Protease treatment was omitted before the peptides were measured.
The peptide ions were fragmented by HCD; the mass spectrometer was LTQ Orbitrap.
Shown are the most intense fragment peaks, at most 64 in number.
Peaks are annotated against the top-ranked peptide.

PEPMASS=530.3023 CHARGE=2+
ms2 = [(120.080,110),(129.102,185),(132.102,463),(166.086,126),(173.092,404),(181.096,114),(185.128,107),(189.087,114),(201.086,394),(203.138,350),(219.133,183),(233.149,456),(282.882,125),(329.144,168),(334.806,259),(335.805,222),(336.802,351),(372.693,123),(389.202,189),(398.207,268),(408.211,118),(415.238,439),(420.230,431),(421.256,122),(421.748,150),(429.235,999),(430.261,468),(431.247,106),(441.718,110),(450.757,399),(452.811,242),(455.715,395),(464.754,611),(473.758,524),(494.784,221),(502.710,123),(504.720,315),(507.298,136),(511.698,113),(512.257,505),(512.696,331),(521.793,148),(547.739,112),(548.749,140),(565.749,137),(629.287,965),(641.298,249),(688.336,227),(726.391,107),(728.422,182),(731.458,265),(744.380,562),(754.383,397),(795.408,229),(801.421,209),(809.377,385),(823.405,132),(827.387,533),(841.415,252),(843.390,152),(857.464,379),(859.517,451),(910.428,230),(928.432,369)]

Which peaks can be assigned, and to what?
132.102 y(1) +L, 203.138 y(2) +A, 731.458 y(6), 859.517 y(7) +Q, 430.261 y(7)^2, 494.784 y(8)^2 +E, 201.086 b(2) +AE, 329.144 b(3) +Q, 744.380 b(6) +MRK, 372.693 b(6)^2, 857.464 b(7) +I, 429.235 b(7)^2, 464.754 b(8)^2 +A, 185.128 y(2)-18, 421.748 y(7)-17^2, 420.230 b(7)-18^2, 173.092 a(2), 521.793 parent-17^2

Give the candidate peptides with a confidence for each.
AEQMRKIAL
How sure: 99%

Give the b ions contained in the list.
b2, b3, b6, b7 and b8.